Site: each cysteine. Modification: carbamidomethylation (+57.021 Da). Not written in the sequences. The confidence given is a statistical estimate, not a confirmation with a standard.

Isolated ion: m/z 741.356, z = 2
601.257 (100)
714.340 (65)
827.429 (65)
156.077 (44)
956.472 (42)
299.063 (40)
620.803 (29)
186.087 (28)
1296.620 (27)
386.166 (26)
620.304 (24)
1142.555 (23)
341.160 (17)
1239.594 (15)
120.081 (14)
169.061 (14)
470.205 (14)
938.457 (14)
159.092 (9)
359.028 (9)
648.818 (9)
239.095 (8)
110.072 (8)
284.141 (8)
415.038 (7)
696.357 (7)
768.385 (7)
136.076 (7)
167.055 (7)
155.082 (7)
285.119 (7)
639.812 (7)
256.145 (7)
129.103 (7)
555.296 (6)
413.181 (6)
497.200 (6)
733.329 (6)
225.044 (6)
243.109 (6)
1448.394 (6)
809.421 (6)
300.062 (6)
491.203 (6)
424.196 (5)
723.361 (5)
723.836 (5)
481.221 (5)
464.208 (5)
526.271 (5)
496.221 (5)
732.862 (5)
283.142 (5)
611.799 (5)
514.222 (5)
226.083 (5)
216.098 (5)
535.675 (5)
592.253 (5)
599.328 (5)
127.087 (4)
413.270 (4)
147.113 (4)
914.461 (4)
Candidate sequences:
1) GQGPWELLSQTEH [99%]
PTMs: none; Formula: C65H96N18O22; Theoretical neutral mass: 1480.6947 Da; Explained intensity: 75%; Backbone bonds with an ion: 11 of 12; Taxon: Homo sapiens; Order not shown by the fragments: G1-Q2
Fragment ions: immonium H at 110.072; internal GP-CO at 127.087; internal GP at 155.082; y1 at 156.077; immonium W at 159.092; b2-NH3 at 169.061; b2 at 186.087; internal SQ at 216.098; b3-NH3 at 226.083; b3 at 243.109; internal PW-CO at 256.145; internal QGP at 283.142; internal PW at 284.141; y2 at 285.119; internal GPW at 341.160; y3 at 386.166; internal PWE at 413.181; internal GPWE at 470.205; y4-H2O at 496.221; y4-NH3 at 497.200; y4 at 514.222; y5 at 601.257; y10(2+) at 620.304; y10(2+) isotope at 620.803; y11-H2O(2+) at 639.812; y11(2+) at 648.818; y6 at 714.340; y7-H2O at 809.421; y7 at 827.429; y8-H2O at 938.457; y8 at 956.472; y9 at 1142.555; y10 at 1239.594; y11 at 1296.620

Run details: The sample is from Homo sapiens. Fragmentation technique: HCD.